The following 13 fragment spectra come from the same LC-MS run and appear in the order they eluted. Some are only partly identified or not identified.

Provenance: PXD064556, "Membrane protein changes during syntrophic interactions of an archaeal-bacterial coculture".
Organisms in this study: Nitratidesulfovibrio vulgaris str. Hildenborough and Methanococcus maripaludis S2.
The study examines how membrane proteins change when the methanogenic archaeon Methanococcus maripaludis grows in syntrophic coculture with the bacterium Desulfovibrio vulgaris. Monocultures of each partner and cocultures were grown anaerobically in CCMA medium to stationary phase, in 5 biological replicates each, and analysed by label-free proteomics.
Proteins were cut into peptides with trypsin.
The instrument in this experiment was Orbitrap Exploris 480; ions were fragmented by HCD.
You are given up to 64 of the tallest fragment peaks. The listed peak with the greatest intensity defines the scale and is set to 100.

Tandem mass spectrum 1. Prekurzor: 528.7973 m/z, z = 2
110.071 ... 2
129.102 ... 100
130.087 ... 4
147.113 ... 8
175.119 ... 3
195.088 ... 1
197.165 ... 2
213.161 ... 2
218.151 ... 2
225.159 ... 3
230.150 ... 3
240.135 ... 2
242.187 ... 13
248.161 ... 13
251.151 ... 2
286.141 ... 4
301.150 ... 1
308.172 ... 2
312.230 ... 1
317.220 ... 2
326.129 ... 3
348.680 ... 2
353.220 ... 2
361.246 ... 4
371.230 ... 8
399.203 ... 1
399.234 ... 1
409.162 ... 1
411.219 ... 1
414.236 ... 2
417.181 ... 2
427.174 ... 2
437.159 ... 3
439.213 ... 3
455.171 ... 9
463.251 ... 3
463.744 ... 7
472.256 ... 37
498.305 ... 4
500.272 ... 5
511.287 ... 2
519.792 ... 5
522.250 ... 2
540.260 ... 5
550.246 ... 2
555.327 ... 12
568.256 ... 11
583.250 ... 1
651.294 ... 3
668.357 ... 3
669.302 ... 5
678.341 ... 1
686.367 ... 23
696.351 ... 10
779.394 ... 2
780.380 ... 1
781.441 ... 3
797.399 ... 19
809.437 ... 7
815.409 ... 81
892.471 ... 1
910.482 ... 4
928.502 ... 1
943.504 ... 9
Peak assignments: 147.11 is y1; 248.16 is y2; 361.25 is y3; 498.31 is y4; 555.33 is y5; 686.37 is y6; 815.41 is y7; 943.50 is y8; 472.26 is y8(2+); 242.19 is b2; 371.23 is b3; 696.35 is b6; 348.68 is b6(2+); 809.44 is b7; 910.48 is b8; 129.10 is y1-H2O; 130.09 is y1-NH3; 230.15 is y2-H2O; 668.36 is y6-H2O; 797.40 is y7-H2O; 399.20 is y7-H2O(2+); 463.25 is y8-H2O(2+); 463.74 is y8-NH3(2+); 225.16 is b2-NH3; 353.22 is b3-H2O; 678.34 is b6-H2O; 892.47 is b8-H2O; 781.44 is a7; 519.79 is precursor-H2O(2+); 195.09 is int. GH; 251.15 is int. HI; 308.17 is int. GHI; 326.13 is int. MGH; 439.21 is int. MGHI; 455.17 is int. EMGH; 110.07 is imm. H
Match: LKEMGHITK, secure
Share of listed intensity explained: 85%

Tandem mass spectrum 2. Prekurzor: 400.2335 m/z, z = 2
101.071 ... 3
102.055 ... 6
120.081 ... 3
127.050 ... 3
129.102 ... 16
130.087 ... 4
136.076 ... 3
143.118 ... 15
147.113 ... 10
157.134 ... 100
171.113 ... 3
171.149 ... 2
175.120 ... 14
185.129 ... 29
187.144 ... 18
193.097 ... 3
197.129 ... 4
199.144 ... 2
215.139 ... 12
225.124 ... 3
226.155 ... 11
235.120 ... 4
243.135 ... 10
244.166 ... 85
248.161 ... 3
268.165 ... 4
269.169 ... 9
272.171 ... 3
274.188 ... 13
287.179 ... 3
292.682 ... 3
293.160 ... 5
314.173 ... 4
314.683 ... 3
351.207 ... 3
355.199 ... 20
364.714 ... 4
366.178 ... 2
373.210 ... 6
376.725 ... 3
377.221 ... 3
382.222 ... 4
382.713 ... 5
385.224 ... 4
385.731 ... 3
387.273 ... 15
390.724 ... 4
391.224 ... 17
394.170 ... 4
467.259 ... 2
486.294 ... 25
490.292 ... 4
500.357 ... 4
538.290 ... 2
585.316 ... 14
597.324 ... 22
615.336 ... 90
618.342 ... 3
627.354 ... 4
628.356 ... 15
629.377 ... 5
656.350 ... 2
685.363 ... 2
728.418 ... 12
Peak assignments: 147.11 is y1; 244.17 is y2; 373.21 is y3; 486.29 is y4; 615.34 is y5; 728.42 is y6; 364.71 is y6(2+); 185.13 is b2; 314.17 is b3; 129.10 is y1-H2O; 130.09 is y1-NH3; 226.16 is y2-H2O; 355.20 is y3-H2O; 597.32 is y5-H2O; 538.29 is b5-H2O; 157.13 is a2; 391.22 is precursor-H2O(2+); 215.14 is int. LE-CO; 225.12 is int. LE-H2O; 243.14 is int. LE; 102.06 is imm. E
Match: ALEIEPK, secure
Share of listed intensity explained: 68%

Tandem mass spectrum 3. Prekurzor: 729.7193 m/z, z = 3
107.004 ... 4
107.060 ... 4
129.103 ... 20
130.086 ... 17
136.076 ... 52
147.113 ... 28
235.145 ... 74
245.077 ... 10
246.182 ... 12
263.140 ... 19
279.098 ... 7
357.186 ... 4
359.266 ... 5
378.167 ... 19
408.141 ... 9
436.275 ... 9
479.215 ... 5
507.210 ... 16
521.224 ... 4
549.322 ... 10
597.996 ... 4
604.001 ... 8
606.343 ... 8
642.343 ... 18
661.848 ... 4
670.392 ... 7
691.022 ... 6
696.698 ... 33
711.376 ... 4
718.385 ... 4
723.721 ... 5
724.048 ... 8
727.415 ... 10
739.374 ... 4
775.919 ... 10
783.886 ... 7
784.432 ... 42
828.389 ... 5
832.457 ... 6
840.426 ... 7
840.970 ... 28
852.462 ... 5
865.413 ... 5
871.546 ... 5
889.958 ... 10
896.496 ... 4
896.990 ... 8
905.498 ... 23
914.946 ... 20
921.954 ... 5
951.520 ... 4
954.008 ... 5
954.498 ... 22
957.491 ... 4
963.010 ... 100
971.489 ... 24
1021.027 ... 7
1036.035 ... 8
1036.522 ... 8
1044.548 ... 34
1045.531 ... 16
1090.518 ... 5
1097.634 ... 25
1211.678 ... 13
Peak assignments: 147.11 is y1; 246.18 is y2; 359.27 is y3; 871.55 is y7; 436.28 is y7(2+); 1097.63 is y9; 549.32 is y9(2+); 1211.68 is y10; 606.34 is y10(2+); 670.39 is y11(2+); 727.42 is y12(2+); 784.43 is y13(2+); 840.97 is y14(2+); 905.50 is y15(2+); 604.00 is y15(3+); 963.01 is y16(2+); 642.34 is y16(3+); 1044.55 is y17(2+); 696.70 is y17(3+); 263.14 is b2; 378.17 is b3; 507.21 is b4; 1090.52 is b9; 914.95 is b15(2+); 971.49 is b16(2+); 1021.03 is b17(2+); 129.10 is y1-H2O; 130.09 is y1-NH3; 775.92 is y13-NH3(2+); 832.46 is y14-NH3(2+); 896.50 is y15-H2O(2+); 896.99 is y15-NH3(2+); 954.01 is y16-H2O(2+); 954.50 is y16-NH3(2+); 1036.04 is y17-NH3(2+); 235.15 is a2; 479.22 is a4; 723.72 is precursor-H2O(3+); 724.05 is precursor-NH3(3+); 245.08 is int. DE; 279.10 is int. YD; 408.14 is int. YDE; 521.22 is int. YDEI; 739.37 is int. PENRIE; 136.08 is imm. Y
Match: VYDEINNKNPENRIEIVK, secure
Share of listed intensity explained: 88%

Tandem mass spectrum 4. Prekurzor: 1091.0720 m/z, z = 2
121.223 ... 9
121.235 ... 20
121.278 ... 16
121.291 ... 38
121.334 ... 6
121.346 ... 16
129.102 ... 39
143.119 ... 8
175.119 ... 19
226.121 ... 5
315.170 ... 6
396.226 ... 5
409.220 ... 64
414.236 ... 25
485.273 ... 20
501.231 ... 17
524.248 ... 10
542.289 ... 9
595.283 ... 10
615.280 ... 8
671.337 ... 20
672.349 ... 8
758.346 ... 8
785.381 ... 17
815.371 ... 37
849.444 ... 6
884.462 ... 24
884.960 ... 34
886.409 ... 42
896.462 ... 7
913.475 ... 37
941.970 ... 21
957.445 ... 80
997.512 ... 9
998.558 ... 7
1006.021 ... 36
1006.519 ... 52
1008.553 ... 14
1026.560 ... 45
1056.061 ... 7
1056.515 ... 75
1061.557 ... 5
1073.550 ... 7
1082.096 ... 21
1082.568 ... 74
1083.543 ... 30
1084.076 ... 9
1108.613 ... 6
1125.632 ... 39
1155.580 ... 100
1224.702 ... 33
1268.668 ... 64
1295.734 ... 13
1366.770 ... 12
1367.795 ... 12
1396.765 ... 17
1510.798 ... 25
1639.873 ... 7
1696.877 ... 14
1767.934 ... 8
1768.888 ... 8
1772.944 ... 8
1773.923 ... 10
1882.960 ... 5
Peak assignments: 175.12 is y1; 409.22 is y3; 524.25 is y4; 595.28 is y5; 758.35 is y6; 815.37 is y7; 886.41 is y8; 957.45 is y9; 1056.52 is y10; 1155.58 is y11; 1268.67 is y12; 1396.77 is y13; 1510.80 is y14; 1696.88 is y16; 884.46 is y17(2+); 941.97 is y18(2+); 1006.02 is y19(2+); 414.24 is b4; 485.27 is b5; 542.29 is b6; 671.34 is b7; 785.38 is b8; 913.48 is b9; 1026.56 is b10; 1125.63 is b11; 1224.70 is b12; 1295.73 is b13; 1366.77 is b14; 997.51 is y19-NH3(2+); 396.23 is b4-H2O; 1008.55 is b10-H2O; 1108.61 is b11-NH3; 143.12 is a2; 1082.57 is precursor-NH3(2+); 884.96 is y17(2+) isotope; 1006.52 is y19(2+) isotope
Match: AVKDAGENKIVVAAGYADAYR, secure
Share of listed intensity explained: 76%

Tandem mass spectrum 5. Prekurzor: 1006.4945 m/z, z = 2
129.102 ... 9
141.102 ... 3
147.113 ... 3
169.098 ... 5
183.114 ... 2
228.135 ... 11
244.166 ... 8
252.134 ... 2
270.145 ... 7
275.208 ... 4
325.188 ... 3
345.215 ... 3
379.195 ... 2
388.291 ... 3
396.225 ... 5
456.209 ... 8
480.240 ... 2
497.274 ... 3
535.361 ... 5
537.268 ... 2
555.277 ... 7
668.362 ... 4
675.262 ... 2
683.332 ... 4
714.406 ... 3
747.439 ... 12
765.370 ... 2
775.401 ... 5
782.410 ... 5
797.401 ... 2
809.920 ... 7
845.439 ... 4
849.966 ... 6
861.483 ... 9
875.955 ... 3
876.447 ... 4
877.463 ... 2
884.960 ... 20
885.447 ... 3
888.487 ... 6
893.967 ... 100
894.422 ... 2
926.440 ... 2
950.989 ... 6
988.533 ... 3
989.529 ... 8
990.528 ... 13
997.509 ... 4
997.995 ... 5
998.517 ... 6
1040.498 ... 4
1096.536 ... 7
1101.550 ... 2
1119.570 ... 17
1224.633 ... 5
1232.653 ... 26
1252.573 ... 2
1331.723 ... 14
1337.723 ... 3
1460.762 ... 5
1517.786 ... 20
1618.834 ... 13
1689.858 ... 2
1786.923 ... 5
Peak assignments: 147.11 is y1; 244.17 is y2; 345.22 is y3; 876.45 is y8; 1096.54 is y10; 1224.63 is y11; 1337.72 is y12; 675.26 is b6; 129.10 is y1-H2O
Match: MEEEGVIKGYSVMVDTPK, probable
Share of listed intensity explained: 9%

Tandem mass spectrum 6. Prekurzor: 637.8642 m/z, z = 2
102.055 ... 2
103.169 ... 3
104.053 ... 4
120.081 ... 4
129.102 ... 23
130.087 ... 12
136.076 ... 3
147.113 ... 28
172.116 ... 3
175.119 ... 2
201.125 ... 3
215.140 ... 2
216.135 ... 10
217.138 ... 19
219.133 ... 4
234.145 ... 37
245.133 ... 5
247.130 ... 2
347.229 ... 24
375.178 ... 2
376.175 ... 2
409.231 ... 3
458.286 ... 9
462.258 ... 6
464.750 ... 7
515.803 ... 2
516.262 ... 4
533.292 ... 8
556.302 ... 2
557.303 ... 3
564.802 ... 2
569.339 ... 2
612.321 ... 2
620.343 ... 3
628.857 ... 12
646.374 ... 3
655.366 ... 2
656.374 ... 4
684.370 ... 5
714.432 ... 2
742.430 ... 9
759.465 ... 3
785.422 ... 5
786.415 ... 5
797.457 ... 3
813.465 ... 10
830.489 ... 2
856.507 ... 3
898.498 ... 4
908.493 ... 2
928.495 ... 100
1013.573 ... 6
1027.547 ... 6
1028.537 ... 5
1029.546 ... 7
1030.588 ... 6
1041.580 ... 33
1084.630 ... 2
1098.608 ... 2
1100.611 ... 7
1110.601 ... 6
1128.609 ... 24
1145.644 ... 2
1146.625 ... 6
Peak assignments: 147.11 is y1; 234.15 is y2; 347.23 is y3; 462.26 is y4; 533.29 is y5; 646.37 is y6; 759.47 is y7; 458.29 is y8(2+); 1030.59 is y9; 515.80 is y9(2+); 245.13 is b2; 516.26 is b4; 742.43 is b6; 813.47 is b7; 928.50 is b8; 464.75 is b8(2+); 1041.58 is b9; 1128.61 is b10; 129.10 is y1-H2O; 130.09 is y1-NH3; 216.14 is y2-H2O; 1013.57 is y9-NH3; 612.32 is b5-NH3; 1110.60 is b10-H2O; 556.30 is b10-NH3(2+); 217.14 is a2; 714.43 is a6; 1100.61 is a10; 628.86 is precursor-H2O(2+); 201.13 is int. LS; 104.05 is imm. M
Match: MIDRILADLSK, secure
Share of listed intensity explained: 80%

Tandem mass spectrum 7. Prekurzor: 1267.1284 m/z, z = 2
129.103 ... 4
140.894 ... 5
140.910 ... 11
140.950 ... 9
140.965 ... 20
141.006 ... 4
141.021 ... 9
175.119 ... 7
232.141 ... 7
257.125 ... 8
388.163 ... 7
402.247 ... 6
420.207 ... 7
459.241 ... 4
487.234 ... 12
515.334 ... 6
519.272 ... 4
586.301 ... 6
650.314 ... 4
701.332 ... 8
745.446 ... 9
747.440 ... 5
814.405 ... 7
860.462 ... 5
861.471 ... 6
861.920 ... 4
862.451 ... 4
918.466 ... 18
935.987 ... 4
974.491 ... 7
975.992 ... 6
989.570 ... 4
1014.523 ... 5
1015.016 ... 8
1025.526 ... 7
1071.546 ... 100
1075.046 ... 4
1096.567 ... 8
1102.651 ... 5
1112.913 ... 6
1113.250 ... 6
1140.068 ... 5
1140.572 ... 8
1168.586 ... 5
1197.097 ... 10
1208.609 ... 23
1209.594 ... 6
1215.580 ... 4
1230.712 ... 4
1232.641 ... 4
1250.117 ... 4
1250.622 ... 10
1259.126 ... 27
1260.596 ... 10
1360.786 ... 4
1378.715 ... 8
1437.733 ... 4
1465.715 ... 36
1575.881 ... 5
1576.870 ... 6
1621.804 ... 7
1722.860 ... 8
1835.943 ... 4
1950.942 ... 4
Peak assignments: 175.12 is y1; 232.14 is y2; 402.25 is y4; 515.33 is y5; 745.45 is y7; 860.46 is y8; 257.13 is b4
Match: AAGGSYGTYMSEEKLKDMVLAVGR, probable
Share of listed intensity explained: 8%

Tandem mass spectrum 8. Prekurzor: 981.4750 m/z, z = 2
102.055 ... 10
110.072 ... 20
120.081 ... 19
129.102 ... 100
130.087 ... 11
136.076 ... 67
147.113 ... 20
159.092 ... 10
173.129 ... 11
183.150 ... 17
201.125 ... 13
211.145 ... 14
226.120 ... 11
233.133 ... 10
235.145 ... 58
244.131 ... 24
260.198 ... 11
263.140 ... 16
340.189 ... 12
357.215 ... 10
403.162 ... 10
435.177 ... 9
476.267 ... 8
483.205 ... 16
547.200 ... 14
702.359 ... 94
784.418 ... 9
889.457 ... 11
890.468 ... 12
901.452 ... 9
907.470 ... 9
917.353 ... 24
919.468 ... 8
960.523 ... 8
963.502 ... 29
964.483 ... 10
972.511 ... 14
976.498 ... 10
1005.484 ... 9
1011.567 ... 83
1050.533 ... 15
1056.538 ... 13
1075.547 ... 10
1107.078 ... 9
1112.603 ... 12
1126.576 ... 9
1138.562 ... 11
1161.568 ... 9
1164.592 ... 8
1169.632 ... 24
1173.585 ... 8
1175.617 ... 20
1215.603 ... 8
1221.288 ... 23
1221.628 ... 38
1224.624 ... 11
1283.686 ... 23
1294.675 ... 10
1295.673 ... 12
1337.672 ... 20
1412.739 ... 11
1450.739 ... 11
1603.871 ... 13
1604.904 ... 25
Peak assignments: 476.27 is y4; 702.36 is y6; 1011.57 is y9; 1112.60 is y10; 1169.63 is y11; 1283.69 is y12; 1412.74 is y13; 403.16 is b3; 102.06 is imm. E; 120.08 is imm. F; 159.09 is imm. W
Match: WTDFENGTPLVPEGFPR, secure
Share of listed intensity explained: 25%

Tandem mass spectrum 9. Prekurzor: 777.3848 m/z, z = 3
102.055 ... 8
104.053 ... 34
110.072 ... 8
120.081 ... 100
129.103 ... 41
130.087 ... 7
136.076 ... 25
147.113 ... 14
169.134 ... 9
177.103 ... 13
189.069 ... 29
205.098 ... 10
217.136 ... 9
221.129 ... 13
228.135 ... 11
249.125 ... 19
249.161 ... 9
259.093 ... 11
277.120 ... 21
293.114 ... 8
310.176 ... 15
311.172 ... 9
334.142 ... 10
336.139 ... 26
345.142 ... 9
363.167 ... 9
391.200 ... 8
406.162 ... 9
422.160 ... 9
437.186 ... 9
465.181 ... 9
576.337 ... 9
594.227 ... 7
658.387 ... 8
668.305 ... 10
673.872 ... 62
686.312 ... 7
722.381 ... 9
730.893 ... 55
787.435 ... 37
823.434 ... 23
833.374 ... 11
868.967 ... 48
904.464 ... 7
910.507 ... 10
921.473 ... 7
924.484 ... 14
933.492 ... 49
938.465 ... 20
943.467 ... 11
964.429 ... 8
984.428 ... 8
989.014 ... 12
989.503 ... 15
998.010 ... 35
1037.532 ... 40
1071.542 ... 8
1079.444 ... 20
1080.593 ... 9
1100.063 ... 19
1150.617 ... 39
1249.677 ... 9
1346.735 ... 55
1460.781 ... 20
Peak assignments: 147.11 is y1; 310.18 is y2; 823.43 is y6; 938.47 is y7; 1037.53 is y8; 1150.62 is y9; 1249.68 is y10; 1346.74 is y11; 673.87 is y11(2+); 1460.78 is y12; 730.89 is y12(2+); 787.44 is y13(2+); 868.97 is y14(2+); 933.49 is y15(2+); 998.01 is y16(2+); 1071.54 is y17(2+); 1100.06 is y18(2+); 189.07 is b2; 336.14 is b3; 465.18 is b4; 594.23 is b5; 129.10 is y1-H2O; 130.09 is y1-NH3; 722.38 is y12-NH3(2+); 924.48 is y15-H2O(2+); 989.01 is y16-H2O(2+); 989.50 is y16-NH3(2+); 437.19 is a4; 177.10 is int. GF-CO; 205.10 is int. GF; 228.14 is int. IN; 249.13 is int. FE-CO; 259.09 is int. EE; 277.12 is int. FE; 293.11 is int. EY; 311.17 is int. NPV; 334.14 is int. GFE; 391.20 is int. YIN; 406.16 is int. FEE; 422.16 is int. EEY; 102.06 is imm. E; 104.05 is imm. M; 120.08 is imm. F; 136.08 is imm. Y
Match: MGFEEYINPVIVDERDIYK, secure
Share of listed intensity explained: 84%

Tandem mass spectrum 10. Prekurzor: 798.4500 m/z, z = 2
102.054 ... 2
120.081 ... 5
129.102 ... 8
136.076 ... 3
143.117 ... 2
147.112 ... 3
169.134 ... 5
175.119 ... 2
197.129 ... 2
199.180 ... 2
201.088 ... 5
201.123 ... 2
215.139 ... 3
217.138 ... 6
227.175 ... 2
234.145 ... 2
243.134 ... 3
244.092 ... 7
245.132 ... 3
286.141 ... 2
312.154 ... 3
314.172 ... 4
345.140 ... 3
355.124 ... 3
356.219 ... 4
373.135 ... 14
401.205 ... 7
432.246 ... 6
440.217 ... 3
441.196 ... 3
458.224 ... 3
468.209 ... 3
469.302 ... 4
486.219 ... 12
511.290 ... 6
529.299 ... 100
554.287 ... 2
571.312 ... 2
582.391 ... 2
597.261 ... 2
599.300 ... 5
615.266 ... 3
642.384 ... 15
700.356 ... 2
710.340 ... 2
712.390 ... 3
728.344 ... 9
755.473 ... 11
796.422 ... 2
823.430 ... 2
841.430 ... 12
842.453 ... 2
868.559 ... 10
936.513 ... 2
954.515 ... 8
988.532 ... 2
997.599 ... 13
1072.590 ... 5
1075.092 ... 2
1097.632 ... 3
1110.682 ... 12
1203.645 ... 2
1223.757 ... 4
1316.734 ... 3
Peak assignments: 147.11 is y1; 234.15 is y2; 432.25 is y4; 529.30 is y5; 642.38 is y6; 755.47 is y7; 868.56 is y8; 997.60 is y9; 1110.68 is y10; 1223.76 is y11; 244.09 is b3; 373.14 is b4; 486.22 is b5; 599.30 is b6; 728.34 is b7; 841.43 is b8; 954.52 is b9; 129.10 is y1-H2O; 511.29 is y5-H2O; 355.12 is b4-H2O; 468.21 is b5-H2O; 710.34 is b7-H2O; 823.43 is b8-H2O; 936.51 is b9-H2O; 345.14 is a4; 458.22 is a5; 571.31 is a6; 700.36 is a7; 199.18 is int. IL-CO; 201.09 is int. AE; 215.14 is int. EI-CO; 227.18 is int. IL; 243.13 is int. EI; 286.14 is int. PTS; 314.17 is int. AEI; 356.22 is int. EIL; 469.30 is int. ILEL; 102.05 is imm. E
Match: GDAEILELIIPPTSK, uncertain; alternatively GDAEILELLIPPTSK, uncertain
The sequence fits with Ile and with Leu.

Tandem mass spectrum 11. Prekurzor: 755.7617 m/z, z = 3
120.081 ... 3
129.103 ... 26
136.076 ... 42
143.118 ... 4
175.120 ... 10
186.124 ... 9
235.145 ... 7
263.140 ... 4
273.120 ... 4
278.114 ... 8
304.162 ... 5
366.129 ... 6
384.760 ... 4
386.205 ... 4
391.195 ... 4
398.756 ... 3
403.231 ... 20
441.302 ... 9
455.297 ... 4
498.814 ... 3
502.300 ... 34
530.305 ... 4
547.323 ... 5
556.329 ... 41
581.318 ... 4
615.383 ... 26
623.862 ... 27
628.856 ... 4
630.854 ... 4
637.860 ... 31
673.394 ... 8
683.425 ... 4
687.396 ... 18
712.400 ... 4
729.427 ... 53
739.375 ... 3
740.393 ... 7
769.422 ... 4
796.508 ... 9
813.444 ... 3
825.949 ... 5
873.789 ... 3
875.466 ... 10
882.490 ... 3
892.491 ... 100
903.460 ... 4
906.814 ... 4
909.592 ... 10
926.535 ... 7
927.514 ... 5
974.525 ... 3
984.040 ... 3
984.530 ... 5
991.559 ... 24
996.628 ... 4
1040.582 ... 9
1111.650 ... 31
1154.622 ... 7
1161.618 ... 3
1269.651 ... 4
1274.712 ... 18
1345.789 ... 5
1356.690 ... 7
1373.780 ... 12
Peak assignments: 175.12 is y1; 304.16 is y2; 403.23 is y3; 502.30 is y4; 615.38 is y5; 729.43 is y6; 892.49 is y7; 991.56 is y8; 1154.62 is y9; 1269.65 is y10; 1356.69 is y11; 984.04 is y16(2+); 1040.58 is y17(2+); 186.12 is b2; 683.43 is b6; 796.51 is b7; 398.76 is b7(2+); 909.59 is b8; 455.30 is b8(2+); 996.63 is b9; 498.81 is b9(2+); 1111.65 is b10; 556.33 is b10(2+); 1274.71 is b11; 637.86 is b11(2+); 1373.78 is b12; 687.40 is b12(2+); 825.95 is b14(2+); 882.49 is b15(2+); 386.21 is y3-NH3; 712.40 is y6-NH3; 875.47 is y7-NH3; 974.53 is y8-NH3; 547.32 is b10-H2O(2+); 628.86 is b11-H2O(2+); 1345.79 is a12; 235.15 is int. YV-CO; 263.14 is int. YV; 278.11 is int. YN; 366.13 is int. SDY; 391.20 is int. YNL; 136.08 is imm. Y
Match: GKLIRDLLSDYVYNLVVER, secure
Share of listed intensity explained: 81%

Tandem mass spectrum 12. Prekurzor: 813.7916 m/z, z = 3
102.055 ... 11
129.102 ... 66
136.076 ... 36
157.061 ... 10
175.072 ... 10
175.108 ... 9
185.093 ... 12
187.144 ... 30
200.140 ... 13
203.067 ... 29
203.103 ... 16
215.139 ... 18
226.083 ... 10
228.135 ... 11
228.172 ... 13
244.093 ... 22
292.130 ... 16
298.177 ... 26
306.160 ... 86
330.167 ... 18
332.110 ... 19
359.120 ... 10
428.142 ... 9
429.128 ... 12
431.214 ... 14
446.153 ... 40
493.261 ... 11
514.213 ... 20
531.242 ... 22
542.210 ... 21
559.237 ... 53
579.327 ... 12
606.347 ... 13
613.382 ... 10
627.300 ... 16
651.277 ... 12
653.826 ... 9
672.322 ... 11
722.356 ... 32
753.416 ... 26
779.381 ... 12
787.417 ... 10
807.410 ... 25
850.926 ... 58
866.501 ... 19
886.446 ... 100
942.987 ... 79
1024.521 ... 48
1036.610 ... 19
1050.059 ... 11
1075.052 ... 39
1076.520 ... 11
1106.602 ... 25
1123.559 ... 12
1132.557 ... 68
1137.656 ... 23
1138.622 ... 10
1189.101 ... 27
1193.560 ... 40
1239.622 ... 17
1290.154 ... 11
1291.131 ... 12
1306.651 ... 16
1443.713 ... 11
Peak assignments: 493.26 is y5; 606.35 is y6; 753.42 is y7; 866.50 is y8; 1036.61 is y10; 1137.66 is y11; 1050.06 is y19(2+); 1106.60 is y20(2+); 228.17 is b2; 129.10 is y1-H2O; 203.10 is y4-NH3(2+); 1138.62 is b21-NH3(2+); 102.06 is imm. E
Match: VKLTEEMKTEITGLLFLATSSK, probable
Share of listed intensity explained: 17%
Probable co-eluting peptide: SDENLLTTLDTYLASGIHIGTQQKTEDMR, 4+, precursor 813.41. Ions: 203.07 is b2; 306.16 is y2; 332.11 is b3; 446.15 is b4; 559.24 is b5; 651.28 is y5; 672.32 is b6; 1193.56 is y10; 1306.65 is y11; 1443.71 is y12

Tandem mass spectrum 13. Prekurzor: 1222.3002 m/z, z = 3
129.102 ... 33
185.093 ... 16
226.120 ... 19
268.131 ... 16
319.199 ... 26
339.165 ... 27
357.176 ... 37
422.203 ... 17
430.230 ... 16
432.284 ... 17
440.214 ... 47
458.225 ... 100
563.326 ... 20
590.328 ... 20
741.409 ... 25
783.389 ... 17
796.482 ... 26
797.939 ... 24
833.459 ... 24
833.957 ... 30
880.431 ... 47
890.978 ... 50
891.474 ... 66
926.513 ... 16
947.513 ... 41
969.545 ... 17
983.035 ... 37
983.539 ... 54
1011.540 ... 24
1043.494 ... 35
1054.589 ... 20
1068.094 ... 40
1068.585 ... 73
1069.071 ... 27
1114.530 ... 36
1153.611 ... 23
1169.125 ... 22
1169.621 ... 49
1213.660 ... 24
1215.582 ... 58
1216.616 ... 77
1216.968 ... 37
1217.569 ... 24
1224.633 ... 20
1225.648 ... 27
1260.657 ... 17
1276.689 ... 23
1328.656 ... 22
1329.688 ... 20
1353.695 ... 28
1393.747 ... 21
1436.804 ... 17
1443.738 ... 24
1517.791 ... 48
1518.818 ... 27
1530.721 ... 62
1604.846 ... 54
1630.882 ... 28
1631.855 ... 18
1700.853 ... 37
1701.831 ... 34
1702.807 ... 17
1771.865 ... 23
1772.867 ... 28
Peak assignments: 319.20 is y3; 432.28 is y4; 563.33 is y5; 880.43 is y8; 1043.49 is y9; 1114.53 is y10; 1215.58 is y11; 1328.66 is y12; 1530.72 is y14; 1771.87 is y17; 185.09 is b2; 357.18 is b4; 458.23 is b5; 783.39 is b8; 1153.61 is b11; 1353.70 is b13; 741.41 is b14(2+); 797.94 is b15(2+); 833.46 is b16(2+); 890.98 is b17(2+); 947.51 is b18(2+); 983.04 is b19(2+); 1011.54 is b20(2+); 1068.09 is b21(2+); 1169.13 is b23(2+); 1225.65 is b24(2+); 129.10 is y1-H2O; 268.13 is b3-H2O; 339.17 is b4-H2O; 440.21 is b5-H2O; 430.23 is a5; 1216.62 is precursor-NH3(3+); 833.96 is b16(2+) isotope; 891.47 is b17(2+) isotope; 983.54 is b19(2+) isotope; 1169.62 is b23(2+) isotope; 1772.87 is y17 isotope
Match: SPTATPLDKELAEKLADIAGISDITAYGMEMLTAK, secure
Share of listed intensity explained: 65%